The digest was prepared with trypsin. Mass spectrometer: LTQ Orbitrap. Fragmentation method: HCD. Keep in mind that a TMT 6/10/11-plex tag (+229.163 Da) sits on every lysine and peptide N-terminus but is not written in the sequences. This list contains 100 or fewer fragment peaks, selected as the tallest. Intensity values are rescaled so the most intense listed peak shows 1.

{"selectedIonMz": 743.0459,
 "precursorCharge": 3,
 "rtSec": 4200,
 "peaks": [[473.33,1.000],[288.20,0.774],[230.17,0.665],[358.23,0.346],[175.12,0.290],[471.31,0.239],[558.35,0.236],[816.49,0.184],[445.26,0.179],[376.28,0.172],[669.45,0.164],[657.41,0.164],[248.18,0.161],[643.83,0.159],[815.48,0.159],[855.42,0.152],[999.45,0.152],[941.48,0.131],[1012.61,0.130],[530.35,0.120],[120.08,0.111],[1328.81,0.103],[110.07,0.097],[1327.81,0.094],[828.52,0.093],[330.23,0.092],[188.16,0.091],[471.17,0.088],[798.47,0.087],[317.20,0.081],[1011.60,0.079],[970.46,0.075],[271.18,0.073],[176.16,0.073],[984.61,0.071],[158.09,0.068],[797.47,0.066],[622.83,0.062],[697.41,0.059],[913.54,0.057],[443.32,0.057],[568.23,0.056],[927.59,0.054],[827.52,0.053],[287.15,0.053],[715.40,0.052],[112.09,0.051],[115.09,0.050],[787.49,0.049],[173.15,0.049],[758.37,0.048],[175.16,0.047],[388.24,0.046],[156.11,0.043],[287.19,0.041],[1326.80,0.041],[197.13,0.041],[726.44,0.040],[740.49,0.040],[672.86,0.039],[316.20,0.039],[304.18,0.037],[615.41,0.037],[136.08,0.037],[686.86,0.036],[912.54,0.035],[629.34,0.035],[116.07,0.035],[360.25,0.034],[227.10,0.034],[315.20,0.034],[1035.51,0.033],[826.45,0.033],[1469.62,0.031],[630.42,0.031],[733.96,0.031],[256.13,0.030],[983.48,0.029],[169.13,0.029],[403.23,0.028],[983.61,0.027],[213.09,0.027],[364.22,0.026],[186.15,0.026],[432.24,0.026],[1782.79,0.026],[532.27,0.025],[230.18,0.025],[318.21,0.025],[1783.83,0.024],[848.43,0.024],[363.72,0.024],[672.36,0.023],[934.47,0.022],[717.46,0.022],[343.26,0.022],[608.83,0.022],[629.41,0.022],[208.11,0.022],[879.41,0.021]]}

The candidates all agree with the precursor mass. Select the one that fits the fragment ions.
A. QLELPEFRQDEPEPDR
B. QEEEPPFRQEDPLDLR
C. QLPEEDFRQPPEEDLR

Option C. b and y ion matches: 3 for A, 5 for B and 17 for C.

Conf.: 0.99
What each peak is:
112.09 → Imm-R-NH3
120.08 → Imm-F
158.09 → y1-NH3
175.12 → y1
230.17 → whole tag
271.18 → y2-NH3
288.20 → y2
330.23 → a1
358.23 → b1
403.23 → y3
432.24 → internal-FRQ
443.32 → a2
471.17 → internal-PEED
471.31 → b2
532.27 → y4
568.23 → internal-PPEED
622.83 → b8++
643.83 → y10++
686.86 → b9++
697.41 → b4
758.37 → y6
826.45 → b5
848.43 → b12++
855.42 → y7
941.48 → b6
970.46 → b14++
983.48 → y8
Looks chimeric with: GTGIVSAPVPK (2+, m/z 742.47): y1 376.28, b2 388.24, b3 445.26, y2 473.33, b4 558.35, b5 657.41, y4 669.45, y5 740.49, b7 815.48, y6 827.52, b8 912.54, b9 1011.60